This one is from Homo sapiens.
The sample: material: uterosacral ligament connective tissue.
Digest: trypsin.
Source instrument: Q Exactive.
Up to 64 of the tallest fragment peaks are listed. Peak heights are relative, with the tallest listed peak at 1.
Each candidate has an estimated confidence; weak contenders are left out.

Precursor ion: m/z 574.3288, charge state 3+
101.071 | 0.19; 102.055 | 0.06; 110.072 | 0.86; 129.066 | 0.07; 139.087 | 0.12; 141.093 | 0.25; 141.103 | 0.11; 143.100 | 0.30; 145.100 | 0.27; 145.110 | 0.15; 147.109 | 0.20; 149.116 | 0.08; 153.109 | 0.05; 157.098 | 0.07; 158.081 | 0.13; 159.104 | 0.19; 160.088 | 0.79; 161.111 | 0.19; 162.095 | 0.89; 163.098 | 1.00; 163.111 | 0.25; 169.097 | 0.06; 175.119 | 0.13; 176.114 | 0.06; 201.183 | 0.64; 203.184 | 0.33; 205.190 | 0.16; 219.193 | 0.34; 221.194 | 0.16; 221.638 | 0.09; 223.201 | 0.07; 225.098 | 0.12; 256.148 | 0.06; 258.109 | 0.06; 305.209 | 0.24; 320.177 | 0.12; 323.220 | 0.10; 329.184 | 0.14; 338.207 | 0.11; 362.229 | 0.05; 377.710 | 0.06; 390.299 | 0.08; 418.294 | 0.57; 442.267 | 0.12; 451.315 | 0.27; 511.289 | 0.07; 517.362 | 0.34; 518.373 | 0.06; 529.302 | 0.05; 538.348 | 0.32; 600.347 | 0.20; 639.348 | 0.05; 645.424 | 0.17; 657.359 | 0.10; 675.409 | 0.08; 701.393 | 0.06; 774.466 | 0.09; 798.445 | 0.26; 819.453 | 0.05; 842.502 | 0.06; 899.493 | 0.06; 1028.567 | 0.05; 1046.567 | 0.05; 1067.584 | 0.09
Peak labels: 101.071 is imm. Q | 102.055 is imm. E | 110.072 is imm. H | 305.209 is intact tag | 338.207 is y3²⁺ | 390.299 is a1 | 418.294 is b1 | 451.315 is y1 | 517.362 is b2 | 538.348 is y2 | 645.424 is b3 | 675.409 is y3 | 774.466 is b4 | 819.453 is y5 | 1028.567 is b7-H2O | 1046.567 is b7
Call: [iTRAQ8plex]-LVQEQGSHSK[iTRAQ8plex]
Match probability: 99%
PTMs: an iTRAQ 8-plex tag on the N-terminus and an iTRAQ 8-plex tag on K10
Error: -4.8 ppm
Matched intensity: 28%
Cleavages seen: 8 of 9
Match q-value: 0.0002
Organism: Homo sapiens
Order taken from the database: G6-S7
Probable second peptide in the scan: [iTRAQ8plex]-HSQPATPTPLQSR, 3+, precursor 575.31. Ions: 175.119 is y1 | 529.302 is b2 | 600.347 is y5 | 657.359 is b3 | 701.393 is y6 | 798.445 is y7 | 899.493 is y8 | 1067.584 is y10